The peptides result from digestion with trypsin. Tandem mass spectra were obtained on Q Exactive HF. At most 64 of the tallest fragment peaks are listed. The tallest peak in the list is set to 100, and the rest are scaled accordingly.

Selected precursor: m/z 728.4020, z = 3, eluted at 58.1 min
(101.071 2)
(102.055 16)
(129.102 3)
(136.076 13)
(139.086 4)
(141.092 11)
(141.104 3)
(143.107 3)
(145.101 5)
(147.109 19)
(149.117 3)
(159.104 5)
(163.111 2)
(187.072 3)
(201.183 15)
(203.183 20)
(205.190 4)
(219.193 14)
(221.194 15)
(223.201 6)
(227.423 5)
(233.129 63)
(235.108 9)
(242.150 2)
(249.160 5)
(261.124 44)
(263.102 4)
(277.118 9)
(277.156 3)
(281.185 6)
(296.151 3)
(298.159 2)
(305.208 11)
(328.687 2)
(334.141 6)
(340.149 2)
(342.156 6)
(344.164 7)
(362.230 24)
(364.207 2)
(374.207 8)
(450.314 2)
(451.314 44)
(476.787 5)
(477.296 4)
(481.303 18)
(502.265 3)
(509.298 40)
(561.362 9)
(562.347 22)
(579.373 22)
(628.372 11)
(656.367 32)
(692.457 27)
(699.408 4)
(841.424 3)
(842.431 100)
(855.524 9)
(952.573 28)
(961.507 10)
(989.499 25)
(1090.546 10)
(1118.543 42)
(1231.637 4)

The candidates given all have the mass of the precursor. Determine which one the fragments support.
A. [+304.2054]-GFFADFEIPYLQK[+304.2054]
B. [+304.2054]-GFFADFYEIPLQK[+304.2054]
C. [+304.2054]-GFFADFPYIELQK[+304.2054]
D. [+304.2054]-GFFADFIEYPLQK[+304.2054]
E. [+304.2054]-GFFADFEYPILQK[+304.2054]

Answer A: [+304.2054]-GFFADFEIPYLQK[+304.2054].

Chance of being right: 99%
Fragment matches: immonium Q = 101.071; immonium E = 102.055; immonium Y = 136.076; int. AD = 187.072; int. PY-CO = 233.129; int. DF-CO = 235.108; int. LQ = 242.150; int. YL-CO = 249.160; int. PY = 261.124; int. DF = 263.102; int. FE = 277.118; int. YL = 277.156; whole tag = 305.208; b1 = 362.230; int. IPY = 374.207; y1 = 451.314; y5++ = 476.787; a2 = 481.303; int. PYLQ = 502.265; b2 = 509.298; y2-H2O = 561.362; y2-NH3 = 562.347; y2 = 579.373; a3 = 628.372; b3 = 656.367; y3 = 692.457; b5 = 842.431; y4 = 855.524; y5 = 952.573; a6 = 961.507; b6 = 989.499; a7 = 1090.546; b7 = 1118.543; b8 = 1231.637